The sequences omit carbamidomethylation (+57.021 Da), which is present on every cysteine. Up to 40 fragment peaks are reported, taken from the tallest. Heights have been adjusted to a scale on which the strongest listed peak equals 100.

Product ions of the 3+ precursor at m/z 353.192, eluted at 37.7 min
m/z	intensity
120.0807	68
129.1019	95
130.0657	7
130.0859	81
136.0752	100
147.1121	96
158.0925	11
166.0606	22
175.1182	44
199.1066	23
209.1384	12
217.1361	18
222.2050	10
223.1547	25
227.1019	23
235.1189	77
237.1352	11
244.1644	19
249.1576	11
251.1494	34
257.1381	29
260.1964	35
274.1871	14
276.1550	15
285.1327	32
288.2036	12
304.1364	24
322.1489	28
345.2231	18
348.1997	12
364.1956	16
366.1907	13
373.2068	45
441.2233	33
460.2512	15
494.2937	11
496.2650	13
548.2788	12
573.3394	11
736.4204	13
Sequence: SPHIEAYLK, 0.99
Modifications: none
Theoretical neutral mass: 1056.5604 Da
Cleavages seen: 4 of 8
Protein match: Nucleolar GTP-binding protein 2 (Gnl2, Q99LH1)
Location: 234-242
Species: Mus musculus
Neutral mass: 1056.554 Da
Residues whose order the peaks leave open: S1-H3, I4-E5, A6-Y7
Annotation:
- 129.1019: y(1)-H2O
- 130.0859: y(1)-NH3
- 136.0752: imm(Y)
- 147.1121: y(1)
- 260.1964: y(2)
- 304.1364: b(3)-H2O
- 322.1489: b(3)
- 348.1997: int. PHI
- 494.2937: y(4)
- 548.2788: int. PHIEA
- 736.4204: y(6)

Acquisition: Sampled organism(s): Mus musculus. Cleaved with trypsin. Precursors were fragmented using HCD; instrument: Q Exactive HF.